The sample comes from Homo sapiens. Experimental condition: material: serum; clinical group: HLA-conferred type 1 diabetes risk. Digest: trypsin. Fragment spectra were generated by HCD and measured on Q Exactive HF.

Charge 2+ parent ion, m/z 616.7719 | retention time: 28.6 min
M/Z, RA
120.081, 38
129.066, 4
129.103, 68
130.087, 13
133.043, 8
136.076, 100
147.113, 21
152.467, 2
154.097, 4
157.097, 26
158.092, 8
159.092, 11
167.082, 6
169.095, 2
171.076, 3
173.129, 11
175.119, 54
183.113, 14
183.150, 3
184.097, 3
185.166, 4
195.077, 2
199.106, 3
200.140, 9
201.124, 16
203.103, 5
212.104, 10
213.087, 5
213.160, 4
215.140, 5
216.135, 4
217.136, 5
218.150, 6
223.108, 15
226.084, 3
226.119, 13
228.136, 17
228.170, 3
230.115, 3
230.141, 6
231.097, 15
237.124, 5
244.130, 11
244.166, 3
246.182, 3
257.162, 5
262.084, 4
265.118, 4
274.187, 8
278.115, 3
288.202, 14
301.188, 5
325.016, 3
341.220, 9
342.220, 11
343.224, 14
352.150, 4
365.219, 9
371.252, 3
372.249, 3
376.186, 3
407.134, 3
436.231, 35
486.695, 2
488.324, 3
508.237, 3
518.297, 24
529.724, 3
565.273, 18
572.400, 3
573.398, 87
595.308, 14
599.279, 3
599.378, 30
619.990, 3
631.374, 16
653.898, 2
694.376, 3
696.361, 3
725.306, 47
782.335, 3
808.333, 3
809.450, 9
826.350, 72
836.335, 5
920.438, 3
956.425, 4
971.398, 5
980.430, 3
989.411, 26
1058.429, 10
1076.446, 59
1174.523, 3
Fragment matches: 175.119 y1, 436.231 y4, 565.273 y5, 725.306 y6, 826.350 y7, 989.411 y8, 1076.446 y9, 157.097 b1, 244.130 b2, 508.237 b4, 1058.429 b9, 158.092 y1-NH3, 808.333 y7-H2O, 971.398 y8-H2O, 486.695 y8-NH3^2, 529.724 y9-H2O^2, 226.119 b2-H2O, 836.335 b7-H2O, 129.103 a1, 216.135 a2, 237.124 YT-CO internal, 262.084 TC[Carbamidomethyl] internal, 265.118 YT internal, 352.150 SYT internal, 120.081 imm. F, 133.043 imm. C(cam), 136.076 imm. Y
First choice: [Carbamyl]-LSYTC[Carbamidomethyl]EGGFR
Assignment confidence: 90%
Other contenders: none found
Error: +0.1 ppm; Intensity explained: 54%; Protein: Complement factor H (CFH, P08603); Species: Homo sapiens; Order not shown by the fragments: G7-F9